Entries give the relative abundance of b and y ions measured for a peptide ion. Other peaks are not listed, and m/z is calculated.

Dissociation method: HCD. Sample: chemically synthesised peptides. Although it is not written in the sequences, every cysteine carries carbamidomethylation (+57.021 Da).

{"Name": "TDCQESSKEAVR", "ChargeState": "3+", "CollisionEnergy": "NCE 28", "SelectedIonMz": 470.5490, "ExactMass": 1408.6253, "peaks": [[175.119, 5.00, "y1"], [217.082, 20.00, "b2"], [274.187, 1.00, "y2"], [301.685, 1.00, "y5++"], [345.224, 4.00, "y3"], [388.717, 8.00, "y7++"], [453.238, 8.00, "y8++"], [474.267, 9.00, "y4"], [517.267, 13.00, "y9++"], [597.283, 100.00, "y10++"], [602.362, 1.00, "y5"], [654.796, 62.01, "y11++"], [689.394, 3.00, "y6"], [776.426, 6.00, "y7"], [905.469, 7.00, "y8"]]}

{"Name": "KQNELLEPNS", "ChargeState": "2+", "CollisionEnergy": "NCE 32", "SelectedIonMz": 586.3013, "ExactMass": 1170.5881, "peaks": [[220.093, 18.99, "y2"], [317.146, 100.00, "y3"], [500.246, 7.00, "b4"], [613.330, 22.00, "b5"], [726.414, 28.00, "b6"], [855.457, 64.01, "b7"]]}

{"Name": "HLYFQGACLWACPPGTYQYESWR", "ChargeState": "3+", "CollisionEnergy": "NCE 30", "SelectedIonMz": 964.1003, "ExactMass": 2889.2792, "peaks": [[175.119, 8.00, "y1"], [251.150, 10.00, "b2"], [361.198, 2.00, "y2"], [409.203, 3.00, "b7++"], [414.214, 3.00, "b3"], [448.230, 9.00, "y3"], [545.761, 3.00, "b9++"], [577.273, 3.00, "y4"], [638.800, 9.00, "b10++"], [643.794, 20.00, "y10++"], [689.341, 9.00, "b5"], [692.320, 100.00, "y11++"], [740.336, 8.00, "y5"], [746.362, 3.00, "b6"], [817.399, 18.01, "b7"], [868.395, 10.00, "y6"], [977.430, 20.00, "b8"], [1031.458, 8.00, "y7"], [1090.514, 33.01, "b9"], [1132.506, 3.00, "y8"], [1189.527, 10.00, "y9"], [1276.593, 4.00, "b10"], [1286.580, 25.00, "y10"], [1347.630, 16.00, "b11"], [1383.633, 46.00, "y11"], [1507.661, 8.00, "b12"], [1543.663, 7.00, "y12"]]}

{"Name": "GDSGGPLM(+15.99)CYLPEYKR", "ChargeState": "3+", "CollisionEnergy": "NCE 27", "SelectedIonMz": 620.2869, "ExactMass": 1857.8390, "peaks": [[173.056, 22.00, "b2"], [175.119, 11.00, "y1"], [260.088, 8.00, "b3"], [303.214, 3.00, "y2"], [317.109, 4.00, "b4"], [346.690, 34.01, "y5++"], [374.131, 8.00, "b5"], [403.232, 5.00, "y6++"], [466.277, 7.00, "y3"], [484.764, 2.00, "y7++"], [564.779, 11.00, "y8++"], [584.267, 1.00, "b7"], [595.320, 4.00, "y4"], [638.297, 26.00, "y9++"], [692.373, 100.00, "y5"], [694.839, 7.00, "y10++"], [743.365, 85.99, "y11++"], [771.876, 54.98, "y12++"], [800.387, 56.01, "y13++"], [805.457, 15.00, "y6"], [843.903, 49.00, "y14++"], [891.333, 1.00, "b9"], [968.520, 7.00, "y7"], [1054.397, 2.00, "b10"], [1128.551, 11.00, "y8"], [1275.586, 3.00, "y9"]]}

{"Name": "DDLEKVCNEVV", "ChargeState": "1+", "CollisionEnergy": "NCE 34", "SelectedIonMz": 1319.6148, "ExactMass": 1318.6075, "peaks": [[231.061, 12.00, "b2"], [344.145, 54.98, "b3"], [473.188, 62.99, "b4"], [601.283, 18.01, "b5"], [620.271, 2.00, "y5"], [700.351, 100.00, "b6"], [719.339, 2.00, "y6"], [847.434, 18.01, "y7"], [860.382, 23.00, "b7"], [974.425, 8.00, "b8"], [976.477, 5.00, "y8"], [1089.561, 4.00, "y9"], [1103.467, 14.00, "b9"], [1202.536, 9.00, "b10"], [1204.588, 2.00, "y10"]]}

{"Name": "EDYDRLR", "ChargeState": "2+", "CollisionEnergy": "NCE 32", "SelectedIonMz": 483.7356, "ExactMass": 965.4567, "peaks": [[175.119, 27.00, "y1"], [245.077, 6.00, "b2"], [288.203, 8.00, "y2"], [361.701, 100.00, "y5++"], [419.214, 17.00, "y6++"], [679.268, 10.00, "b5"], [792.352, 6.00, "b6"]]}

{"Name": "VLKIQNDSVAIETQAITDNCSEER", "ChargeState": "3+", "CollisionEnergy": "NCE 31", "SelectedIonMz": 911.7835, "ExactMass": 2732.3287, "peaks": [[175.119, 20.94, "y1"], [213.160, 6.98, "b2"], [304.162, 13.95, "y2"], [433.204, 4.65, "y3"], [454.339, 4.65, "b4"], [499.287, 4.65, "b9++"], [520.236, 11.63, "y4"], [534.806, 9.30, "b10++"], [582.397, 4.65, "b5"], [591.348, 4.65, "b11++"], [680.267, 11.63, "y5"], [794.310, 41.87, "y6"], [805.941, 4.65, "b15++"], [898.499, 6.98, "b8"], [909.337, 41.87, "y7"], [970.520, 4.65, "b18++"], [997.568, 13.95, "b9"], [1010.384, 100.00, "y8"], [1068.605, 25.59, "b10"], [1123.468, 58.15, "y9"], [1181.689, 13.95, "b11"], [1194.505, 44.19, "y10"], [1310.731, 4.65, "b12"], [1322.564, 11.63, "y11"], [1423.612, 9.30, "y12"], [1552.654, 6.98, "y13"], [1610.875, 2.33, "b15"]]}

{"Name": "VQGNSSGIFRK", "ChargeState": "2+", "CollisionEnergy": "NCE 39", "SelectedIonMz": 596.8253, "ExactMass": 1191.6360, "peaks": [[147.113, 12.00, "y1"], [228.134, 21.00, "b2"], [285.156, 6.00, "b3"], [303.214, 6.00, "y2"], [450.282, 11.00, "y3"], [483.262, 3.00, "y9++"], [547.291, 2.00, "y10++"], [563.366, 5.00, "y4"], [620.388, 21.00, "y5"], [707.420, 25.00, "y6"], [743.368, 2.00, "b8"], [794.452, 24.00, "y7"], [908.495, 14.00, "y8"], [965.516, 100.00, "y9"], [1093.575, 7.00, "y10"]]}